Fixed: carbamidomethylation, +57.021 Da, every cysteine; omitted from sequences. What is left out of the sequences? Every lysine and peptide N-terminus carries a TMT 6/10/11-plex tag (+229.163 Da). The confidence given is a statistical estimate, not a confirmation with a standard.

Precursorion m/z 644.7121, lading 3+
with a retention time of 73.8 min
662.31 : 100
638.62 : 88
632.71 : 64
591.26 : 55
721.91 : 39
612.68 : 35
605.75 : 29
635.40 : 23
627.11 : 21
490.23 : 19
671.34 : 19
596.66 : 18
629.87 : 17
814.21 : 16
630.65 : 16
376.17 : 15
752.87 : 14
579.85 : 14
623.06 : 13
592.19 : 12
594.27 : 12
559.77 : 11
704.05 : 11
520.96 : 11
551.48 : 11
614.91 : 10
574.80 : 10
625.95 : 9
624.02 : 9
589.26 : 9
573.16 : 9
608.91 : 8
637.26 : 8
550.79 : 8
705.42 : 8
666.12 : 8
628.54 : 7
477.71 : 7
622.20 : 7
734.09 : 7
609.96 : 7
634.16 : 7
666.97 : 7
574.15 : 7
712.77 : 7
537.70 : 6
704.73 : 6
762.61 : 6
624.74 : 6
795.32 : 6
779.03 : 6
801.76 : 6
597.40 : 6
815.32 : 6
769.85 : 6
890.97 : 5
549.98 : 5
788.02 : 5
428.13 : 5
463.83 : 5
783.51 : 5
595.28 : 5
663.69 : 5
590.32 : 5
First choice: IVFPQPESTLTNK
Posterior probability: 99%
Mods: only the fixed ones | Chemical formula: C83[13C]8H148N18[15N]2O25 | Explained intensity: 45% | Cleavages seen: 7 of 12 | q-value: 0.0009 | Taxon: Mus musculus | Order not fixed by the main ion series: V2-F3, P4-Q5, P6-E7, S8-L10
Fragment matches: {"y1+": 376.17, "y2+": 490.23, "y3+": 591.26, "y8++": 559.77, "y12++": 795.32, "b3+": 589.26, "b7++": 520.96, "b10++": 671.34, "b11++": 721.91, "b9-H2O++": 605.75, "b10-H2O++": 662.31, "b9++ or y9-H2O++": 614.91, "precursor-H2O+++": 638.62, "y3+ isotope": 592.19}

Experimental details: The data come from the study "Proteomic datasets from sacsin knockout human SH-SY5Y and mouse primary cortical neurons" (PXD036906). The sample was prepared from Mus musculus. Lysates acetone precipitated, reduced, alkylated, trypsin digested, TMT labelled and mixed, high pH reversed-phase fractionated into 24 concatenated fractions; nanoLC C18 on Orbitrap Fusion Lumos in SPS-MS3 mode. Cleaved with trypsin. Which fragmentation method? CID. MS2 resolution: low (0.5 m/z tolerance).